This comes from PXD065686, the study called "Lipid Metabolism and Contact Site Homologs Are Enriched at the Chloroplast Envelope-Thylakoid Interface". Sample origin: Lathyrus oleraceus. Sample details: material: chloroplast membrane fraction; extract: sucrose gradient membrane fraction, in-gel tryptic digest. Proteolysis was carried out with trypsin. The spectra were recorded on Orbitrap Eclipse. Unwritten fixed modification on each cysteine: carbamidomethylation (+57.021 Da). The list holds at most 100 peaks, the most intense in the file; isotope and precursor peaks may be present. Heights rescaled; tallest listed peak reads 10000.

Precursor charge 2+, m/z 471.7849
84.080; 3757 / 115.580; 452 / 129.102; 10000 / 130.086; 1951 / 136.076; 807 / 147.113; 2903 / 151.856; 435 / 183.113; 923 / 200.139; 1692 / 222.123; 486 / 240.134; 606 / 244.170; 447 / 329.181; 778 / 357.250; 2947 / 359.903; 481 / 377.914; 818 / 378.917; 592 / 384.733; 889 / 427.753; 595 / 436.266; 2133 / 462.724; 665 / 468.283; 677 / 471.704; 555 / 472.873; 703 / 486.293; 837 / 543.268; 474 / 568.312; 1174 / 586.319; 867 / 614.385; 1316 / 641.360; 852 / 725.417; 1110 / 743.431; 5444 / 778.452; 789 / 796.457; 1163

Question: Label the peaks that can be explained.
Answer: 84.080 is immonium K-NH3, 129.102 is y1-H2O, 130.086 is y1-NH3, 147.113 is y1, 183.113 is b2-NH3, 200.139 is b2, 329.181 is b3, 357.250 is y3, 427.753 is y7-NH3(2+), 436.266 is y7(2+), 468.283 is y4-H2O, 486.293 is y4, 568.312 is b5-H2O, 586.319 is b5, 614.385 is y5, 725.417 is y6-H2O, 743.431 is y6, 778.452 is b7-H2O, 796.457 is b7

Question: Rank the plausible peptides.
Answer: AKEKEPLK, probability 99%

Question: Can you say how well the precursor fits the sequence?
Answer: m/z (calc) = 471.7846; error = +0.7 ppm.

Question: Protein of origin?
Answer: MPBQ/MBSQ family SAM-binding methyltransferase profile domain-containing protein (KIW84_061622, A0A9D4W4Q2, Pisum sativum), residues 160 to 167.

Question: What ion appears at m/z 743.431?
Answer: Ion: y6. m/z: 743.431. Corresponds to the last 6 residues (EKEPLK), charge 1+.